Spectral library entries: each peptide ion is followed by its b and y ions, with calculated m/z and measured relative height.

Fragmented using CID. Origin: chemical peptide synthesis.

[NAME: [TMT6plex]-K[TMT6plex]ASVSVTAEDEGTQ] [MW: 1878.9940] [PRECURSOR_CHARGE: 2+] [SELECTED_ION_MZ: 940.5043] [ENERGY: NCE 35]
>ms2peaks
[723.914,1.000] = b10++
[788.435,0.570] = b11++
[867.470,0.480] = b13++
[816.946,0.420] = b12++
[666.400,0.290] = b9++
[844.566,0.200] = b4
[1030.666,0.170] = b6
[566.361,0.110] = b7++
[1331.793,0.110] = b9
[601.879,0.100] = b8++
[1131.714,0.090] = b7
[1202.751,0.090] = b8
[850.342,0.060] = y8
[1446.820,0.060] = b10
[745.497,0.050] = b3
[587.428,0.040] = b1
[658.465,0.040] = b2
[1575.863,0.030] = b11
[434.188,0.020] = y4
[549.215,0.020] = y5
[678.258,0.020] = y6
[749.295,0.020] = y7
[1036.443,0.020] = y10
[1632.885,0.020] = b12
[1733.932,0.010] = b13

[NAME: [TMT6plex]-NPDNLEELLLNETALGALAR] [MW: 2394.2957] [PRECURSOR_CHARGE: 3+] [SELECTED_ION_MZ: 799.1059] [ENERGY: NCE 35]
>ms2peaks
[487.299,1.000] = y5
[772.468,0.500] = y8
[600.383,0.448] = y6
[1015.553,0.379] = y10
[430.277,0.328] = y4
[671.420,0.328] = y7
[863.491,0.293] = y16++
[359.240,0.259] = y3
[783.420,0.172] = b5
[901.510,0.155] = y9
[1380.757,0.155] = b10
[1128.637,0.138] = y11
[677.906,0.121] = y13++
[1041.505,0.121] = b7
[1154.589,0.121] = b8
[246.156,0.103] = y2
[670.336,0.086] = b4
[912.462,0.086] = b6
[1267.673,0.086] = b9
[742.428,0.069] = y14++
[621.364,0.052] = y12++
[344.213,0.034] = b1
[556.293,0.034] = b3
[564.822,0.034] = y11++
[978.026,0.034] = y18++
[1241.721,0.034] = y12
[441.266,0.017] = b2
[1026.552,0.017] = y19++
[1623.843,0.017] = b12

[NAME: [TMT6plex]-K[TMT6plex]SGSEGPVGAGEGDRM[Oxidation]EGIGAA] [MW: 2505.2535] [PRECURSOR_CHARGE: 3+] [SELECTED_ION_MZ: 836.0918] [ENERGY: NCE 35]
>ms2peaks
[600.853,1.000] = b8++
[629.364,0.889] = b9++
[664.882,0.889] = b10++
[757.914,0.889] = b12++
[474.282,0.778] = b5++
[818.514,0.778] = b4
[502.792,0.556] = b6++
[843.939,0.556] = b14++
[820.398,0.444] = y8
[551.319,0.333] = b7++
[587.428,0.333] = b1
[693.393,0.333] = b11++
[1088.539,0.333] = b18++
[1145.081,0.333] = b19++
[786.425,0.222] = b13++
[947.556,0.222] = b5
[992.447,0.222] = y10
[1004.578,0.222] = b6
[1060.028,0.222] = b17++
[1173.592,0.222] = b20++
[1178.511,0.222] = y12
[1306.569,0.222] = y14
[751.849,0.111] = y16++
[780.360,0.111] = y17++
[921.989,0.111] = b15++
[1200.699,0.111] = b8

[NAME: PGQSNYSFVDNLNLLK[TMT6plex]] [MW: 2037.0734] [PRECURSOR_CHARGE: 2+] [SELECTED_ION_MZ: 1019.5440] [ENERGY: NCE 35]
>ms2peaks
[943.614,1.000] = y6
[376.276,0.875] = y1
[1058.641,0.875] = y7
[716.487,0.725] = y4
[489.360,0.550] = y2
[1157.709,0.550] = y8
[971.018,0.525] = y15++
[1391.810,0.475] = y10
[1095.474,0.400] = b10
[602.444,0.375] = y3
[829.571,0.350] = y5
[980.447,0.350] = b9
[1304.778,0.350] = y9
[942.507,0.275] = y14++
[1884.006,0.250] = y14
[647.278,0.200] = b6
[881.379,0.175] = b8
[734.310,0.125] = b7
[1554.873,0.100] = y11
[370.172,0.075] = b4
[484.215,0.075] = b5
[777.940,0.075] = y11++
[1209.517,0.075] = b11
[1322.601,0.075] = b12
[579.358,0.050] = y8++
[696.408,0.050] = y10++
[834.962,0.050] = y12++
[878.478,0.050] = y13++
[1436.644,0.050] = b13
[1549.728,0.050] = b14
[1662.812,0.025] = b15
[1668.916,0.025] = y12
[1755.948,0.025] = y13

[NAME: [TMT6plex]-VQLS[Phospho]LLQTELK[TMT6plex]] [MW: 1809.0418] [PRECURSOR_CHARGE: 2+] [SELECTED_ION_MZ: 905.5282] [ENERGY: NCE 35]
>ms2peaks
[850.464,1.000] = b5
[847.509,0.800] = y5
[376.276,0.190] = y1
[489.360,0.150] = y2
[570.381,0.150] = b3
[719.450,0.150] = y4
[1073.677,0.130] = y7
[960.593,0.110] = y6
[457.297,0.100] = b2
[329.239,0.070] = b1
[618.402,0.070] = y3
[963.548,0.060] = b6
[741.413,0.050] = y10++
[1434.781,0.040] = b10
[480.800,0.030] = y6++
[677.383,0.030] = y9++
[1091.606,0.030] = b7
[1240.675,0.030] = y8
[1321.697,0.030] = b9
[737.380,0.020] = b4
[620.841,0.010] = y8++
[1353.759,0.010] = y9

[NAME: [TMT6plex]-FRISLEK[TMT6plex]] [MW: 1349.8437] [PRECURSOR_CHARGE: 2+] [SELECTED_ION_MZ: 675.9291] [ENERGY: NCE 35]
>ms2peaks
[376.276,1.000] = y1
[975.582,0.920] = b6
[818.518,0.740] = y5
[646.424,0.670] = b3
[705.434,0.360] = y4
[533.340,0.340] = b2
[377.239,0.300] = b1
[618.402,0.240] = y3
[974.620,0.240] = y6
[488.295,0.190] = b6++
[505.318,0.180] = y2
[487.813,0.150] = y6++
[846.540,0.110] = b5
[733.456,0.040] = b4
[423.774,0.020] = b5++
[409.763,0.010] = y5++

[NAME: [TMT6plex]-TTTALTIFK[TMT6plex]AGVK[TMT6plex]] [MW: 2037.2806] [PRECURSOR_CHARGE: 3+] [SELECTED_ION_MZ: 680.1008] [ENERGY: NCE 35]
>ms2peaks
[718.450,1.000] = b9++
[603.403,0.600] = y4
[661.434,0.500] = y8++
[753.495,0.500] = y10++
[854.542,0.490] = y12++
[717.434,0.420] = b5
[554.368,0.410] = y6++
[532.366,0.400] = y3
[782.479,0.400] = b11++
[604.350,0.370] = b4
[376.276,0.330] = y1
[818.482,0.280] = b6
[610.910,0.270] = y7++
[533.313,0.230] = b3
[931.566,0.230] = b7
[832.013,0.190] = b12++
[480.834,0.180] = y5++
[804.018,0.160] = y11++
[960.661,0.120] = y5
[1107.729,0.110] = y6
[331.218,0.090] = b1
[1078.635,0.080] = b8
[432.266,0.070] = b2
[475.344,0.060] = y2
[1321.861,0.040] = y8
[1435.892,0.030] = b9
[1220.813,0.020] = y7
[1434.945,0.020] = y9
[1506.930,0.020] = b10
[1505.982,0.010] = y10

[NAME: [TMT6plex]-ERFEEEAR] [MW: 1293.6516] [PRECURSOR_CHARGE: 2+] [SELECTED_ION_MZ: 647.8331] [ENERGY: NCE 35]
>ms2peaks
[1049.510,1.000] = b6
[246.156,0.600] = y2
[920.468,0.310] = b5
[791.425,0.260] = b4
[504.241,0.230] = y4
[1120.547,0.190] = b7
[375.199,0.170] = y3
[468.730,0.170] = y7++
[560.777,0.140] = b7++
[780.352,0.130] = y6
[515.314,0.090] = b2
[359.213,0.080] = b1
[525.259,0.080] = b6++
[460.737,0.060] = b5++
[633.284,0.060] = y5
[936.453,0.050] = y7
[662.382,0.040] = b3
[390.680,0.020] = y6++
[396.216,0.020] = b4++

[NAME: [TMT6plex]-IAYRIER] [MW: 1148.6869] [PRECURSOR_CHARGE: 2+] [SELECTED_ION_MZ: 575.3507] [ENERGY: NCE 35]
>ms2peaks
[975.582,1.000] = b6
[488.295,0.550] = b6++
[175.119,0.230] = y1
[807.447,0.110] = y6
[343.254,0.100] = b1
[414.291,0.070] = b2
[367.232,0.050] = b4++
[417.246,0.040] = y3
[423.774,0.030] = b5++
[733.456,0.030] = b4
[736.410,0.030] = y5
[846.540,0.020] = b5
[404.227,0.010] = y6++

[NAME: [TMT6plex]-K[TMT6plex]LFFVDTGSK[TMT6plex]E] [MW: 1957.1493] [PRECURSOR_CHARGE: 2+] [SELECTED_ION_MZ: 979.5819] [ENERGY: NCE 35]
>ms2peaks
[1208.744,1.000] = b6
[750.419,0.920] = y5
[906.055,0.430] = b10++
[587.428,0.310] = b1
[865.446,0.280] = y6
[847.581,0.230] = b3
[1111.583,0.210] = y8
[1093.717,0.190] = b5
[1371.736,0.190] = y10
[1258.652,0.180] = y9
[700.512,0.150] = b2
[994.649,0.150] = b4
[655.400,0.100] = b7++
[649.372,0.090] = y4
[604.876,0.080] = b6++
[964.515,0.080] = y7
[592.350,0.050] = y3
[1309.792,0.050] = b7
[505.318,0.040] = y2
[1366.813,0.040] = b8
[1453.846,0.040] = b9
[629.829,0.030] = y9++
[683.910,0.020] = b8++

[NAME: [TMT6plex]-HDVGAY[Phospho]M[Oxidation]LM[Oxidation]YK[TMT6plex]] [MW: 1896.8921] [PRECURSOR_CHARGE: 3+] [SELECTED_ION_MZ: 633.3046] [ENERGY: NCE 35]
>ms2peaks
[680.287,1.000] = b9++
[539.339,0.760] = y2
[550.228,0.610] = b7++
[606.770,0.590] = b8++
[376.276,0.410] = y1
[686.374,0.370] = y3
[761.819,0.290] = b10++
[476.710,0.190] = b6++
[799.459,0.140] = y4
[709.383,0.120] = b5
[400.233,0.110] = y4++
[581.324,0.110] = b3
[343.691,0.100] = y3++
[473.751,0.100] = y5++
[595.265,0.090] = y6++
[952.413,0.080] = b6
[1099.448,0.080] = b7
[482.256,0.060] = b2
[659.295,0.060] = y8++
[1212.532,0.050] = b8
[319.677,0.020] = b4++
[355.195,0.020] = b5++
[367.229,0.020] = b1
[638.346,0.020] = b4
[708.829,0.020] = y9++
[766.342,0.020] = y10++
[946.494,0.020] = y5

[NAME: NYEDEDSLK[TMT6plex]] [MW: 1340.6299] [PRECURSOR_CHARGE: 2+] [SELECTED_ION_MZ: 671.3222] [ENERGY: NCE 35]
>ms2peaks
[376.276,1.000] = y1
[935.488,0.450] = y6
[966.369,0.440] = b8
[1064.531,0.370] = y7
[691.419,0.360] = y4
[489.360,0.310] = y2
[576.392,0.300] = y3
[407.156,0.200] = b3
[651.226,0.200] = b5
[278.114,0.180] = b2
[766.253,0.170] = b6
[853.285,0.150] = b7
[522.183,0.120] = b4
[614.301,0.120] = y8++
[820.461,0.120] = y5
[532.769,0.030] = y7++
[346.213,0.020] = y4++